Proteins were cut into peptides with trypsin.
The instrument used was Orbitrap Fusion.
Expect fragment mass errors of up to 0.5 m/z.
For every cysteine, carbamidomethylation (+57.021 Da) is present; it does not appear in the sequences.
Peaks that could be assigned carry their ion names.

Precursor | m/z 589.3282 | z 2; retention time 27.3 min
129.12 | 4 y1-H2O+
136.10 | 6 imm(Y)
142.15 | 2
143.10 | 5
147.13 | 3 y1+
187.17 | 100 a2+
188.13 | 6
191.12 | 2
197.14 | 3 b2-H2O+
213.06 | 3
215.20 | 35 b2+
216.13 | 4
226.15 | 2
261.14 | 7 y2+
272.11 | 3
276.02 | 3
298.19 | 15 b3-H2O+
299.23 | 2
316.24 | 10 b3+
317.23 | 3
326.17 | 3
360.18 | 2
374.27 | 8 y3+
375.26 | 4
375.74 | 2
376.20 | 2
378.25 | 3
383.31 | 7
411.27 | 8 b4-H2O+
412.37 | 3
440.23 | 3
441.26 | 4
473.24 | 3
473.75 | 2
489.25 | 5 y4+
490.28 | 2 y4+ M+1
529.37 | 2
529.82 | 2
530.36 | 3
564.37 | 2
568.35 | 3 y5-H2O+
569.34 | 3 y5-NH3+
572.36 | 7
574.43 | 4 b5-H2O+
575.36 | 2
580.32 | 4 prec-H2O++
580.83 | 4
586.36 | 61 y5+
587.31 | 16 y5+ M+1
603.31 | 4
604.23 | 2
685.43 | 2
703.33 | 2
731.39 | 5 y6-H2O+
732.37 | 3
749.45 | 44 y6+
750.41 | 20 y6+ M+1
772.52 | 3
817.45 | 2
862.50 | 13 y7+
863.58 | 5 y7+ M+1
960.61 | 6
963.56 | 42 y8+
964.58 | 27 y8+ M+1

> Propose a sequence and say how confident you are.
1. TLTLYPDLNK (0.99)

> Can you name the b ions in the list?
b2 and b3.

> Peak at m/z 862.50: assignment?
The peak at m/z 862.50 is assigned to y7+, which represents the last 7 residues (LYPDLNK), charge 1+.

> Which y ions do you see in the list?
y1, y2, y3, y4, y5, y6, y7 and y8.

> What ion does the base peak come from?
What appears at m/z 187.17 is a2+, namely the first 2 residues (TL), charge 1+, minus CO.